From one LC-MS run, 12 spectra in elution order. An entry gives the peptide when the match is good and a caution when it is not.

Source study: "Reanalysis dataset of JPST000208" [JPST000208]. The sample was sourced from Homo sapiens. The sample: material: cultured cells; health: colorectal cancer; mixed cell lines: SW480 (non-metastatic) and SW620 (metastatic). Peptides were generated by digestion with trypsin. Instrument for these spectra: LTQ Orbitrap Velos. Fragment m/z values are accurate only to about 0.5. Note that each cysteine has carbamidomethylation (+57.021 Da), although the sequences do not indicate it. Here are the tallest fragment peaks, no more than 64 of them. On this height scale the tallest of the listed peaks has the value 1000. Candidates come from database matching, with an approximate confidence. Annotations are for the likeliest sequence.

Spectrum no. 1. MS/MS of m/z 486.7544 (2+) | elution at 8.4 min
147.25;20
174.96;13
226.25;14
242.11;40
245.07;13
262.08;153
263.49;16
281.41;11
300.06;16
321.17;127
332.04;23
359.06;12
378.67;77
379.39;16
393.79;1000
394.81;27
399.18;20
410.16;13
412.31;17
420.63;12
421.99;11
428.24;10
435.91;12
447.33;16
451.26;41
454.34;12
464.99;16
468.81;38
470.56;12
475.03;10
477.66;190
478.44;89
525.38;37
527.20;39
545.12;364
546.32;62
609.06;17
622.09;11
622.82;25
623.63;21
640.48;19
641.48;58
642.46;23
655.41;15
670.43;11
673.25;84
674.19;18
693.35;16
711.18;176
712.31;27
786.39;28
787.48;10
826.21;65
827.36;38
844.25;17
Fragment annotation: 262.08 (y2 +DK) | 545.12 (y5 +GPE) | 673.25 (y6 +K) | 786.39 (y7 +I) | 393.79 (y7²⁺) | 451.26 (y8²⁺ +D) | 711.18 (b7) | 826.21 (b8 +D) | 527.20 (y5-H2O) | 477.66 (p-H2O²⁺) | 546.32 (y5+i) | 674.19 (y6+i) | 712.31 (b7+i) | 787.48 (y7+i) | 827.36 (b8+i)
Plausible peptides:
#1 ADIKGPEDK: fairly confident
Calculated mass: 971.4924 Da
Precursor mass error: +1.9 ppm
Share of listed intensity explained: 70%

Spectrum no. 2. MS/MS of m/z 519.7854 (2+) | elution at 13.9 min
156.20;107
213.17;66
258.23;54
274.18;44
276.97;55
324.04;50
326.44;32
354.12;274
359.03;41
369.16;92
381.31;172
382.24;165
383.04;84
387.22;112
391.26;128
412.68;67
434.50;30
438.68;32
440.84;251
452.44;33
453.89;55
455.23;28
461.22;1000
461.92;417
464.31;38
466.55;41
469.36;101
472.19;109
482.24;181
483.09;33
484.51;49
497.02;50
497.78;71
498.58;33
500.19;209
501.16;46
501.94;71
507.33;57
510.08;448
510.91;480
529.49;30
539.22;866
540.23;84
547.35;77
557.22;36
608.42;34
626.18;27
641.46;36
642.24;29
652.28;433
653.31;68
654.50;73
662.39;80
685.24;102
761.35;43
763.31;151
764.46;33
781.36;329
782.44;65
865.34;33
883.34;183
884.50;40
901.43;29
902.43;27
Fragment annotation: nothing assigned
Plausible peptides: unidentified

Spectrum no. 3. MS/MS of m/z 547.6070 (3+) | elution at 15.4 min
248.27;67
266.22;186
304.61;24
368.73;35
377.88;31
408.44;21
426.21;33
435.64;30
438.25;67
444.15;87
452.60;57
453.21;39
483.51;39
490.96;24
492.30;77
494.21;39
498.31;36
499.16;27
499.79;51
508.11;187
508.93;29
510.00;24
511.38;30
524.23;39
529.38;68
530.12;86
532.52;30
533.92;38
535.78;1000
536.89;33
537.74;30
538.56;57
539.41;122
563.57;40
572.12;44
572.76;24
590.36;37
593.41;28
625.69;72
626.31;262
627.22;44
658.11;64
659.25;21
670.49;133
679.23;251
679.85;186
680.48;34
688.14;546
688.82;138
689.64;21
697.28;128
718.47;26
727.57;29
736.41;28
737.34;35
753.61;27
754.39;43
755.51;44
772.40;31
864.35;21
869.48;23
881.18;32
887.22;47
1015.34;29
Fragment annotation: nothing assigned
Plausible peptides: no confident match

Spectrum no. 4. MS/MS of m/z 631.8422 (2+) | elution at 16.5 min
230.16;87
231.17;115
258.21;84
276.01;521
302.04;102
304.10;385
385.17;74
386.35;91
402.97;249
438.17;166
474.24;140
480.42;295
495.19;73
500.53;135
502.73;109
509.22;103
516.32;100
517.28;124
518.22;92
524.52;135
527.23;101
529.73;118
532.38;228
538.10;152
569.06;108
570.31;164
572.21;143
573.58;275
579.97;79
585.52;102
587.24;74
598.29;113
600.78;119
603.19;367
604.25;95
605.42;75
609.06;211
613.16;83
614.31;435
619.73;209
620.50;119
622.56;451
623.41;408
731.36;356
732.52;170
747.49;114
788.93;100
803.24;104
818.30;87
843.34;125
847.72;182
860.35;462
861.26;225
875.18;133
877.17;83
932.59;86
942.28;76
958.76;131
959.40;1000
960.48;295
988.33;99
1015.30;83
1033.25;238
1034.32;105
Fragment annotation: 304.10 (y2 +ER) | 603.19 (y5 +LSV) | 302.04 (y5²⁺) | 731.36 (y6 +K) | 517.28 (y9²⁺ +SSK) | 860.35 (b8) | 959.40 (b9 +V) | 385.17 (y3-H2O) | 843.34 (b8-NH3) | 942.28 (b9-NH3) | 622.56 (p-H2O²⁺) | 604.25 (y5+i) | 732.52 (y6+i) | 861.26 (b8+i) | 960.48 (b9+i)
Plausible peptides:
#1 NDSSKKLSVER: doubtful
#2 NDSSKKSLVER: doubtful

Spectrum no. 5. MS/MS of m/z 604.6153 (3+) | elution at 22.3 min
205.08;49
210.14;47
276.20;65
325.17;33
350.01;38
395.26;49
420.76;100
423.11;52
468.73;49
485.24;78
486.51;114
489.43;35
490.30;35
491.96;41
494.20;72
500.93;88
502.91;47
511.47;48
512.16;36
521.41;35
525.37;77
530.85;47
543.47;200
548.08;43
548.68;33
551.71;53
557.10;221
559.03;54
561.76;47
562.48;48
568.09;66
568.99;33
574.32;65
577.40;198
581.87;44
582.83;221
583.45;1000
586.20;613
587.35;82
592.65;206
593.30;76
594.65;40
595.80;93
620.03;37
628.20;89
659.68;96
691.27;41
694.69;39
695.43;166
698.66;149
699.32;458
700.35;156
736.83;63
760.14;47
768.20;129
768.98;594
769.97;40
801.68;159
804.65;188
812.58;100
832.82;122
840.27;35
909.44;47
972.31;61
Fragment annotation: nothing assigned
Plausible peptides: not identified

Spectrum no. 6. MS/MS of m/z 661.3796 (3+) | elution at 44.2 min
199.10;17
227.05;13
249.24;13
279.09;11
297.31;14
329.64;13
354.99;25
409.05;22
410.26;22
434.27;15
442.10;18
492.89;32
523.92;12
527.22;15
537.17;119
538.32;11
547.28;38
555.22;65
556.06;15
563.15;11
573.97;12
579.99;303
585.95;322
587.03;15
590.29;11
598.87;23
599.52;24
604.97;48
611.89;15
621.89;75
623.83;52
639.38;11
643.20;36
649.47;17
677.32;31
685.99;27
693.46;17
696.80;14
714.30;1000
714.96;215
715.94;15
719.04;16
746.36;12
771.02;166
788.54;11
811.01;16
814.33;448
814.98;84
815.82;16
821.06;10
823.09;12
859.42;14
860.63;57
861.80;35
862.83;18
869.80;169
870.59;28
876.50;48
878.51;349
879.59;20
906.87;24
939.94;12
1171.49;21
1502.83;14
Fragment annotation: nothing assigned
Plausible peptides: not identified

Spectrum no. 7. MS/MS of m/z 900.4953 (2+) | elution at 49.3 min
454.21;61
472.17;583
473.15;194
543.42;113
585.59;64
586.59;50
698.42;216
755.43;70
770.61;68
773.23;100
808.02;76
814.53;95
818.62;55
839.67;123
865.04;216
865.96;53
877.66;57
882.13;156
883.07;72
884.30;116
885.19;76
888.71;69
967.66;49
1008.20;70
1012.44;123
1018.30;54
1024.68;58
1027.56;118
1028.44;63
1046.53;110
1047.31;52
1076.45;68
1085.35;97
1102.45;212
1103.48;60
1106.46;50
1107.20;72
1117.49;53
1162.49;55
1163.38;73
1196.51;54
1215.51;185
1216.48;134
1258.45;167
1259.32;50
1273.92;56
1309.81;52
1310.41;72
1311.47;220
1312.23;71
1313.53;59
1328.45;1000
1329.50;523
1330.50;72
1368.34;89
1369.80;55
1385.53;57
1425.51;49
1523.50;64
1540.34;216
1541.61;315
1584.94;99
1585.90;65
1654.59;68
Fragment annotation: 472.17 (y4) | 698.42 (y6 +II) | 1012.44 (y9 +NTV) | 1584.94 (y14) | 1102.45 (b10) | 1215.51 (b11 +I) | 1328.45 (b12 +I) | 1425.51 (b13 +P) | 454.21 (y4-H2O) | 884.30 (b8-H2O) | 1085.35 (b10-NH3) | 1311.47 (b12-NH3) | 473.15 (y4+i) | 1103.48 (b10+i) | 1216.48 (b11+i) | 1329.50 (b12+i) | 1585.90 (y14+i)
Plausible peptides:
#1 SKSENLENTVIIPDIK: confident
Calculated mass: 1798.9676 Da
Precursor mass error: +4.7 ppm
Share of listed intensity explained: 50%

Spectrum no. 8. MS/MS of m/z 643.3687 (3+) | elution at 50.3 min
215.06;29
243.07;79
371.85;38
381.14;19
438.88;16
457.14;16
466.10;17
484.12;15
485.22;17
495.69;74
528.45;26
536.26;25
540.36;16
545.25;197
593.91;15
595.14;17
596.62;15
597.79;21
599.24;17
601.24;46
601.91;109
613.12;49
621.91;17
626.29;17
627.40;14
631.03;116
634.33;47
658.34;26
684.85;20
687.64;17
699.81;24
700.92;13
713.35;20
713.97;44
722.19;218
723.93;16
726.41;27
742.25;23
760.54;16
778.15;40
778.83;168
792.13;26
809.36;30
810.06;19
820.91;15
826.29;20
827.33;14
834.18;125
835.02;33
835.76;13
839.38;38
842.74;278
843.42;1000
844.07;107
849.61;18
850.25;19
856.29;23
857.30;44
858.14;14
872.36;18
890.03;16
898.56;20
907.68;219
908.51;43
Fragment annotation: 843.42 (y16²⁺) | 243.07 (b2 +IE) | 215.06 (a2)
Plausible peptides:
#1 IETIAASSTPTPIRKQSK: leaning

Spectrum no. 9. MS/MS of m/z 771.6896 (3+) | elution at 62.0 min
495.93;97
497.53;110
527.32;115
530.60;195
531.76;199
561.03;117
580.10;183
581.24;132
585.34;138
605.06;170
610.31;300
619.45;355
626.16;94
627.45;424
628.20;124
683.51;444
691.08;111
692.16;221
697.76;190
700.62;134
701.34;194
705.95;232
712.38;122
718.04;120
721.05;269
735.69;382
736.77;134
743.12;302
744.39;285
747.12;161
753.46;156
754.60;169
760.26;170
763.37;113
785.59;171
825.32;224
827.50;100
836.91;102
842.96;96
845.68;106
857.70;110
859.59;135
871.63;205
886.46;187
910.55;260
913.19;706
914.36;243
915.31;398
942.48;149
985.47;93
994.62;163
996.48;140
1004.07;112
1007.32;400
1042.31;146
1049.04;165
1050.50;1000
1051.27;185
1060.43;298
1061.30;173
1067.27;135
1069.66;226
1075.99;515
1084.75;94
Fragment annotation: 580.10 (y4) | 743.12 (y5 +Y) | 913.19 (y7 +GL) | 1060.43 (y8 +F) | 1007.32 (y16²⁺) | 1050.50 (y17²⁺ +S) | 763.37 (b7) | 627.45 (b11²⁺) | 1004.07 (b17²⁺) | 700.62 (b12²⁺ or y17³⁺) | 914.36 (y7+i) | 1061.30 (y8+i)
Plausible peptides:
#1 VNSGNKYNDNFFGLYCICK: fairly confident
Calculated mass: 2312.0354 Da
Precursor mass error: +5.0 ppm
Share of listed intensity explained: 30%

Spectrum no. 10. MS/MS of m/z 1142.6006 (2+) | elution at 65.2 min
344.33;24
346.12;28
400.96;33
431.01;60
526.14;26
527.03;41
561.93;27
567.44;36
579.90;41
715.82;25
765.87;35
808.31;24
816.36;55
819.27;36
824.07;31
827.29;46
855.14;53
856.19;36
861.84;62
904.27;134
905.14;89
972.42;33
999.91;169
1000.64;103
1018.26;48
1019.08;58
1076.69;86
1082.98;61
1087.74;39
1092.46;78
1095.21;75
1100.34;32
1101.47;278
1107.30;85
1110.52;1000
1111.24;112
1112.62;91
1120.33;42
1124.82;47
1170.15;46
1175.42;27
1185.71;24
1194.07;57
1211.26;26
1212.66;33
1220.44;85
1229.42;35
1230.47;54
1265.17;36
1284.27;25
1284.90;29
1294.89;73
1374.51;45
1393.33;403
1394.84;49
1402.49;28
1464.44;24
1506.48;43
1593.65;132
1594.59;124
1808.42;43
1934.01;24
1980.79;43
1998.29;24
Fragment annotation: nothing assigned
Plausible peptides: no confident match

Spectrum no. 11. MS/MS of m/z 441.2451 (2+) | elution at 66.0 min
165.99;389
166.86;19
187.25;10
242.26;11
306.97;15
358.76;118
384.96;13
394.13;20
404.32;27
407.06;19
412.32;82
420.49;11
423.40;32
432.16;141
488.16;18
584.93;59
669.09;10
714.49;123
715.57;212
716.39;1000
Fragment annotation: nothing assigned
Plausible peptides: no peptide assigned

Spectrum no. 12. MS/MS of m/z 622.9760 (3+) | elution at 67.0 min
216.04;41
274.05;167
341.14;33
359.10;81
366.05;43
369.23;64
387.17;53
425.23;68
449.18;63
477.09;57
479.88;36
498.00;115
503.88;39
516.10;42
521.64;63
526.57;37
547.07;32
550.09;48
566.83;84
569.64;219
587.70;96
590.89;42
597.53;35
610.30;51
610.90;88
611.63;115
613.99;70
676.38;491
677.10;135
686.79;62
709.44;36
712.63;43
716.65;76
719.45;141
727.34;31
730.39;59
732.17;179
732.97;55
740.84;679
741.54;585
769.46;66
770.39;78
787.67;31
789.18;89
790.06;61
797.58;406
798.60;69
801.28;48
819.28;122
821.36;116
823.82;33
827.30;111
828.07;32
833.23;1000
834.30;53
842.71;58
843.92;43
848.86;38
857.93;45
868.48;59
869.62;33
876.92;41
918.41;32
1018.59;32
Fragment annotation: nothing assigned
Plausible peptides: no reliable match